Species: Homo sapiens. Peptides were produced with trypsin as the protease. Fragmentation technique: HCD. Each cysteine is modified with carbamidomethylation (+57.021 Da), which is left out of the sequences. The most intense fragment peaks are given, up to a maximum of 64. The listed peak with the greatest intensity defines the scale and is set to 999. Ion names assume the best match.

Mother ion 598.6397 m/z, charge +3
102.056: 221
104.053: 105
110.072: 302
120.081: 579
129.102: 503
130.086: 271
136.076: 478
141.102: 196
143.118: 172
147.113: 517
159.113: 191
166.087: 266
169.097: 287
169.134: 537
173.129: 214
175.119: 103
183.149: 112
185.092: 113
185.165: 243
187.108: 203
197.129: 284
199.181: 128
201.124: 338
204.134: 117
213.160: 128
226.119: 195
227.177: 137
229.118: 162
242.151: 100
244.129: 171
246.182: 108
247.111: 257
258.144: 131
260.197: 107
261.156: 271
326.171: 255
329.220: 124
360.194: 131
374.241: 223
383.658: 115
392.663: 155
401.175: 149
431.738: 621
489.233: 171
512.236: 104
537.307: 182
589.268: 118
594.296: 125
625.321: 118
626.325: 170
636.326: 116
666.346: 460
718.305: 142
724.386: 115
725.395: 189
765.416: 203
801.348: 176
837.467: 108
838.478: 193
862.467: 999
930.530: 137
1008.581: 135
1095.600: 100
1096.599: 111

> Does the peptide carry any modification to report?
Yes; oxidation on M2.

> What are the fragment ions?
{"y1+": 147.113, "y2+": 204.134, "y3+": 261.156, "y4+": 374.241, "y5+": 537.307, "y6+": 666.346, "y7+": 765.416, "y8+": 862.467, "y8++": 431.738, "b2+": 247.111, "b3+": 360.194, "b5+": 589.268, "b6+": 718.305, "y1-H2O+": 129.102, "y1-NH3+": 130.086, "y2-NH3+": 187.108, "y3-NH3+": 244.129, "b7-H2O+": 801.348, "int PVE": 326.171, "int PVEY": 489.233, "E immonium": 102.056, "M immonium": 104.053, "Y immonium": 136.076}

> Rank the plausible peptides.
{"VM(ox)IDNETLPVEYLGGK": 0.99}